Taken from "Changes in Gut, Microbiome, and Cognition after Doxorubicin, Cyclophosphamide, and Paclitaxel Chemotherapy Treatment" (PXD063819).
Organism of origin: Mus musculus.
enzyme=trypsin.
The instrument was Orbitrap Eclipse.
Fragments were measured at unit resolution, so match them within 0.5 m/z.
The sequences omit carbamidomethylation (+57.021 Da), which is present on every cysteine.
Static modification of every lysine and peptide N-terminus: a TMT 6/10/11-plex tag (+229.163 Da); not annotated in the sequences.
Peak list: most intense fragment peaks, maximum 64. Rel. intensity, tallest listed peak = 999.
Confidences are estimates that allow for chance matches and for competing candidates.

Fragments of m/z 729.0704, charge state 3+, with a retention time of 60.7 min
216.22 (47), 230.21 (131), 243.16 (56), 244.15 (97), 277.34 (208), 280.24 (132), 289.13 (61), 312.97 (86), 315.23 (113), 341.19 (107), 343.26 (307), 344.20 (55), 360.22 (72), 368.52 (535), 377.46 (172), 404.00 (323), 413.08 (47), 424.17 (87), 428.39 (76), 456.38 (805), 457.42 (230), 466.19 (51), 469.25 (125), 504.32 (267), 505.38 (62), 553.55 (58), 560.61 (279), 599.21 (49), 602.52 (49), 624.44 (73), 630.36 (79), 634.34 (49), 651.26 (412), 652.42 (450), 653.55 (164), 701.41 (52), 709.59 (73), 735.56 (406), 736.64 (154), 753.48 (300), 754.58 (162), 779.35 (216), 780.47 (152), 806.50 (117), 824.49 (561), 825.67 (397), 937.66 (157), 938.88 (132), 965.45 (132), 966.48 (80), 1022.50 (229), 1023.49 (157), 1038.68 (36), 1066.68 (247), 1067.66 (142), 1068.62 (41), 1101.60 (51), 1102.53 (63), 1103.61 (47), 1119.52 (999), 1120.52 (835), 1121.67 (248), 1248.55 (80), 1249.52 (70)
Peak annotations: 289.13 (y3), 360.22 (y4), 504.32 (y6), 651.26 (y7), 779.35 (y8), 965.45 (y9), 1022.50 (y10), 1119.52 (y11), 560.61 (y11(2+)), 1248.55 (y12), 343.26 (b1), 456.38 (b2), 277.34 (b3(2+)), 652.42 (b4), 753.48 (b5), 377.46 (b5(2+)), 824.49 (b6), 937.66 (b7), 1066.68 (b8), 1101.60 (y11-H2O), 1102.53 (y11-NH3), 735.56 (b5-H2O), 806.50 (b6-H2O), 315.23 (a1), 428.39 (a2), 624.44 (a4), 1038.68 (a8), 457.42 (b2 M+1), 505.38 (y6 M+1), 653.55 (b4 M+1), 736.64 (b5-H2O M+1), 754.58 (b5 M+1), 966.48 (y9 M+1), 1023.49 (y10 M+1), 1067.66 (b8 M+1), 1103.61 (y11-NH3 M+1), 1120.52 (y11 M+1), 1249.52 (y12 M+1)
Suggested sequence: LLPVTALEPGWQFGSAGGR
Confidence: confident
Formula: C98[13C]4H158N25[15N]O27
Precursor mass error: -0.0 ppm
Matched intensity: 73%
Cleavages seen: 15 of 18
From protein: Myosin XVB (Myo15b, I7HPW8)
Organism: Mus musculus
Neutral mass: 2184.189 Da